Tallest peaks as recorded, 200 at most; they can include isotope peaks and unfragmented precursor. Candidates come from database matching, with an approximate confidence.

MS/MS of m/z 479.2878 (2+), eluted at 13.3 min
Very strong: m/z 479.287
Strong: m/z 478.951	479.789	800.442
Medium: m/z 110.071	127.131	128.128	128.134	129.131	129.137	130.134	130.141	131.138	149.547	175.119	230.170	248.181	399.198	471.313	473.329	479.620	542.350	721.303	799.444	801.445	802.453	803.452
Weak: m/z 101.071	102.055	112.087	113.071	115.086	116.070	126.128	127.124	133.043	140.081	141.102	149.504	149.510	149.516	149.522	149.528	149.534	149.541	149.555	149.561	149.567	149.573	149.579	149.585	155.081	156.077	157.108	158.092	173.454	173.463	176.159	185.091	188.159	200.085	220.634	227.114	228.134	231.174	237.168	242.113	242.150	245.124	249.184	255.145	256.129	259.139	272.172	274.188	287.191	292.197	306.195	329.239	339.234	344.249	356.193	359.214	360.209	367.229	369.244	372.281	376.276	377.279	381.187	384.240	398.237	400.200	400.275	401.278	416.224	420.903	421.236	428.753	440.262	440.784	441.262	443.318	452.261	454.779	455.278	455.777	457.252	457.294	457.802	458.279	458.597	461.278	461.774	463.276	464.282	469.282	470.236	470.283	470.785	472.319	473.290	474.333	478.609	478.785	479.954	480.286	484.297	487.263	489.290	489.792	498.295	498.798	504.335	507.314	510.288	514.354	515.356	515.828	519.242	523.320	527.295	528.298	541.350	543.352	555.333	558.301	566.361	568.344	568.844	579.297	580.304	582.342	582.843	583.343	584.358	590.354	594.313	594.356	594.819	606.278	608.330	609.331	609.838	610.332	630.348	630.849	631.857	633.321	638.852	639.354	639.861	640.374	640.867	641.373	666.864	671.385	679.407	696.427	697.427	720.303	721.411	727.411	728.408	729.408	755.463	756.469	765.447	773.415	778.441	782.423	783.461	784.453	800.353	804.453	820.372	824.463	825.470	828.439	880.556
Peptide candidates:
1) [TMT6plex]-GLAAPGSR: 99%
Mods: a TMT 6/10/11-plex tag on the N-terminus | Elemental formula: C38[13C]4H73N12[15N]O12 | Precursor mass error: +0.4 ppm | Bond coverage: 6 of 7 | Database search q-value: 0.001 | From protein: Transmembrane protein 41B (TMEM41B, Q5BJD5) | Location: 29-36 | Precursor neutral mass: 956.561 Da
Peak labels: 112.087: immonium R-17; 126.128: reporter; 127.124: reporter; 127.131: reporter; 128.128: reporter; 128.134: reporter; 129.131: reporter; 129.137: reporter; 130.134: reporter; 130.141: reporter; 131.138: reporter; 157.108: y1-18; 158.092: y1-17; 175.119: y1; 230.170: cleaved tag; 231.174: cleaved tag 13C; 242.113: internal PGS; 245.124: y2-17; 287.191: b1; 372.281: a2; 399.198: y4-17; 400.200: y4-17 13C; 400.275: b2; 401.278: b2 13C; 416.224: y4; 443.318: a3; 470.236: y5-17; 470.283: p-18^2; 470.785: p-18^2 13C; 471.313: b3; 472.319: b3 13C; 479.287: p^2; 479.789: p^2 13C; 487.263: y5; 514.354: a4; 515.356: a4 13C; 542.350: b4; 543.352: b4 13C; 558.301: y6; 671.385: y7; 696.427: b6; 697.427: b6 13C; 755.463: a7; 756.469: a7 13C; 765.447: b7-18; 783.461: b7

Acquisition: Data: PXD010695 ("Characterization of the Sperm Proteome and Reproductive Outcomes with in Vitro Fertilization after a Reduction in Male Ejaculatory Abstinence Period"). Source organism: Homo sapiens. Sample details: material: sperm from semen; clinical group: normal. Digested with trypsin. MS instrument: Orbitrap Fusion | fragmentation: HCD.